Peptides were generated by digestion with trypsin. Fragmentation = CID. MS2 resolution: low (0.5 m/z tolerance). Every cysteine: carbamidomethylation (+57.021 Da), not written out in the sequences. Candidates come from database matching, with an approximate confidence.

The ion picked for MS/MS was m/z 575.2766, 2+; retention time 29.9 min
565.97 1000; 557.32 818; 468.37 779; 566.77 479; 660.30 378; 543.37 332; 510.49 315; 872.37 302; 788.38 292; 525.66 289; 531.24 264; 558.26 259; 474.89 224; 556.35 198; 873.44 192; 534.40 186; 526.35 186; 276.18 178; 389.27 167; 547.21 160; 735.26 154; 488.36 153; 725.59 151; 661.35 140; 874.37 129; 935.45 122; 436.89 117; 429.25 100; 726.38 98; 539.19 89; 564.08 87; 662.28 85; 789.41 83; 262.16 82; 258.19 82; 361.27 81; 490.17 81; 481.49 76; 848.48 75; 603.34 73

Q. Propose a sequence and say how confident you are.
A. VDM[+15.9949]QGDVIEK
Conf.: 99%

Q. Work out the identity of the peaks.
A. y2 276.18 | y3 389.27 | y4 488.36 | y5 603.34 | y6 660.30 | y7 788.38 | y8 935.45 | y8++ 468.37 | y9++ 525.66 | b4 490.17 | b5 547.21 | p-H2O++ 565.97 | y6 M+1 661.35 | y7 M+1 789.41